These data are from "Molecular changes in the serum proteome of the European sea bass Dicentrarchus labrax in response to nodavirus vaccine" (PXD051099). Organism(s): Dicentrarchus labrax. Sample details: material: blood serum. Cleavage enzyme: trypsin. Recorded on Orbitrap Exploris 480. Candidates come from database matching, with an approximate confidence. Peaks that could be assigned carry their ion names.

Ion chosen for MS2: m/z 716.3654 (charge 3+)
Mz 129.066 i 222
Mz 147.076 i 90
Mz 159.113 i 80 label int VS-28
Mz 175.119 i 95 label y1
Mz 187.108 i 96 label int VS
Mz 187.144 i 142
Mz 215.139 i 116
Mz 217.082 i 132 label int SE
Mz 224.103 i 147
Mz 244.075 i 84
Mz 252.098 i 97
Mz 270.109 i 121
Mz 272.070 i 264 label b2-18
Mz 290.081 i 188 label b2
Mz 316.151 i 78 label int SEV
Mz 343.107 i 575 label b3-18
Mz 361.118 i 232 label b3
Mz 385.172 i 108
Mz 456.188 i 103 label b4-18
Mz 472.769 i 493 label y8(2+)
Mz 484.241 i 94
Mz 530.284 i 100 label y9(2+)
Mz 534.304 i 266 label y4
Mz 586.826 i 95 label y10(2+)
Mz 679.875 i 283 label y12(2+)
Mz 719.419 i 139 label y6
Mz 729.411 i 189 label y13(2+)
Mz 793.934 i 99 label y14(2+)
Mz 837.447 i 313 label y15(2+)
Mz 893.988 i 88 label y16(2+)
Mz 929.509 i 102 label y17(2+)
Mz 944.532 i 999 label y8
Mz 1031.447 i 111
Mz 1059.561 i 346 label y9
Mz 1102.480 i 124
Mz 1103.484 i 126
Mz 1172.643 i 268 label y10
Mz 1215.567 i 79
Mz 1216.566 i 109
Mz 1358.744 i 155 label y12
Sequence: EC(cam)ALSEVSVIDPQGKPVYR, near certain
Mods: carbamidomethylation on C2 | Elemental formula: C93H151N25O31S | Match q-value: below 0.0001 | Source protein: Apolipoprotein Ba (apoba, A0A8C4DSJ0)